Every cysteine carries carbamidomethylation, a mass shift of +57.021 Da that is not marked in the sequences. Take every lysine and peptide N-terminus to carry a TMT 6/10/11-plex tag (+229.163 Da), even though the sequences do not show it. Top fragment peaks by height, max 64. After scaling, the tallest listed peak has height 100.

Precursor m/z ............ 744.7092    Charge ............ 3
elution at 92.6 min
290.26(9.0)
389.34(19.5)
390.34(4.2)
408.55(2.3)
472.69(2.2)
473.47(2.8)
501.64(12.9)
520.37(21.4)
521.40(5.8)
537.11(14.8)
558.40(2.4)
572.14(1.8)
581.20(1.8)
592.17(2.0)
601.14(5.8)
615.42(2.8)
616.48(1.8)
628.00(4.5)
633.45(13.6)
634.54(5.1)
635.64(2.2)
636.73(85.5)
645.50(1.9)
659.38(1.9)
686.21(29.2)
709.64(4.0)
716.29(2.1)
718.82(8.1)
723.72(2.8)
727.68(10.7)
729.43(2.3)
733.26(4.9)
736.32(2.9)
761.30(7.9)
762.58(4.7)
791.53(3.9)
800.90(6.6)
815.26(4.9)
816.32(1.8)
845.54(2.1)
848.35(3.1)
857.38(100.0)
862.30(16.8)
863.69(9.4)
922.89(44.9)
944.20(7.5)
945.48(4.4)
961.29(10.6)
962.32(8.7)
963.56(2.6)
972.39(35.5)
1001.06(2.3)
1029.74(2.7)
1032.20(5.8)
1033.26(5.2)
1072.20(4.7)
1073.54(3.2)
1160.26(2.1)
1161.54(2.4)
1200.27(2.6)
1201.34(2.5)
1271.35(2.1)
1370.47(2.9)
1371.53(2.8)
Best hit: EQAGEAEGAQAVTQLMVDR
Confidence: firm, 99%
Next best: none
Modifications: only the fixed ones | Elemental formula: C89[13C]4H155N26[15N]O34S | Theoretical neutral mass: 2231.1055 Da | Precursor mass error: +0.1 ppm | Explained intensity: 73% | Bonds covered: 10 of 18 | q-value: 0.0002 | Source protein: AP-3 complex subunit delta-1 (AP3D1, O14617) | Residues: 538-556 | Observed mass: 2231.106 Da
Assignments:
290.26(9.0) = y2
389.34(19.5) = y3
390.34(4.2) = y3 iso1
408.55(2.3) = none
472.69(2.2) = none
473.47(2.8) = none
501.64(12.9) = none
520.37(21.4) = y4
521.40(5.8) = y4 iso1
537.11(14.8) = b9^2
558.40(2.4) = b3
572.14(1.8) = none
581.20(1.8) = none
592.17(2.0) = none
601.14(5.8) = none
615.42(2.8) = none
616.48(1.8) = none
628.00(4.5) = none
633.45(13.6) = y5
634.54(5.1) = y5 iso1
635.64(2.2) = none
636.73(85.5) = b11^2
645.50(1.9) = none
659.38(1.9) = none
686.21(29.2) = b12^2
709.64(4.0) = none
716.29(2.1) = none
718.82(8.1) = none
723.72(2.8) = none
727.68(10.7) = b13-18^2 or b13-17^2
729.43(2.3) = none
733.26(4.9) = none
736.32(2.9) = none
761.30(7.9) = y6
762.58(4.7) = none
791.53(3.9) = none
800.90(6.6) = none
815.26(4.9) = b6
816.32(1.8) = b6 iso1
845.54(2.1) = none
848.35(3.1) = none
857.38(100.0) = b15^2
862.30(16.8) = y7
863.69(9.4) = none
922.89(44.9) = b16^2
944.20(7.5) = none
945.48(4.4) = none
961.29(10.6) = y8
962.32(8.7) = none
963.56(2.6) = none
972.39(35.5) = b17^2
1001.06(2.3) = none
1029.74(2.7) = none
1032.20(5.8) = none
1033.26(5.2) = none
1072.20(4.7) = none
1073.54(3.2) = none
1160.26(2.1) = none
1161.54(2.4) = none
1200.27(2.6) = none
1201.34(2.5) = none
1271.35(2.1) = none
1370.47(2.9) = b12
1371.53(2.8) = b12 iso1

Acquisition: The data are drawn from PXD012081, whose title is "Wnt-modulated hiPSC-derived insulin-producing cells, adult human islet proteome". The analysed material came from Homo sapiens. Conditions of this sample: run type: fraction series; material: hiPSC-derived pancreatic endocrine cells and adult pancreatic islets (mixed in TMT pool); extract: basic pH reversed-phase peptide fraction. The enzyme used for digestion was trypsin. Spectra were recorded on Orbitrap Fusion using CID fragmentation. Expect fragment mass errors of up to 0.5 m/z.